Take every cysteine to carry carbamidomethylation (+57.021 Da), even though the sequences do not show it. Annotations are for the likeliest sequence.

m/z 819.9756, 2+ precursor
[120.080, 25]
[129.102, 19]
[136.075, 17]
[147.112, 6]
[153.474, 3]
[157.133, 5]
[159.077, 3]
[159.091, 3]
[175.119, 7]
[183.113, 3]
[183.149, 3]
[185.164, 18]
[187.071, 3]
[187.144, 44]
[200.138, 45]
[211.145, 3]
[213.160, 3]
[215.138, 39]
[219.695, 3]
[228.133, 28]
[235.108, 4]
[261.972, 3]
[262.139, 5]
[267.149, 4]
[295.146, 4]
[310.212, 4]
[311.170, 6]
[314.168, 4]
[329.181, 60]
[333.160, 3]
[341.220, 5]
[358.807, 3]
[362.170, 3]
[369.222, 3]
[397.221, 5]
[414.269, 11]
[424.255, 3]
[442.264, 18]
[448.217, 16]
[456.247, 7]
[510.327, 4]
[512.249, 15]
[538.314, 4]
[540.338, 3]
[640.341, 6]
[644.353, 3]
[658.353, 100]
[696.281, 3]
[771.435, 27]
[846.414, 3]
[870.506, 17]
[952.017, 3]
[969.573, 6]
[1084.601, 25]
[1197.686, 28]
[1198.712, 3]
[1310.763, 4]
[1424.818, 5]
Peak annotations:
129.10 → y1-H2O
147.11 → y1
159.09 → Imm-W
183.15 → int IP-CO
185.16 → int VI-CO
187.14 → a2
200.14 → int LN-CO
211.15 → int IP
213.16 → int VI
215.14 → b2
228.13 → int LN
262.14 → y2
310.21 → int VIP
311.17 → b3-H2O
314.17 → int DVV
329.18 → b3
341.22 → int LNI
397.22 → int PLW
414.27 → a4
424.26 → b4-H2O
442.26 → b4
448.22 → y3
456.25 → int NILD
512.25 → int PLWD
640.34 → y5-H2O
658.35 → y5
771.44 → y6
870.51 → y7
969.57 → y8
1084.60 → y9
1197.69 → y10
1310.76 → y11
1424.82 → y12
Leading candidate: TLNILDVVIPLWDK, 99%
PTMs: none | Elemental formula: C78H127N17O21 | Mass error: -1.6 ppm | Bonds covered: 11 of 13 | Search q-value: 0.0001 | Protein: tRNA (uracil(54)-C(5))-methyltransferase (TRIADDRAFT_59271, B3S5B9)

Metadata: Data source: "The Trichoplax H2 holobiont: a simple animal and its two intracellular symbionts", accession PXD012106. The material is from Trichoplax sp. H2. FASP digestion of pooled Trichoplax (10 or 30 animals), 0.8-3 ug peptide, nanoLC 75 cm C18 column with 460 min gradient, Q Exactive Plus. The sample: material: whole animals. Proteolysis was carried out with trypsin. Fragmentation type: HCD.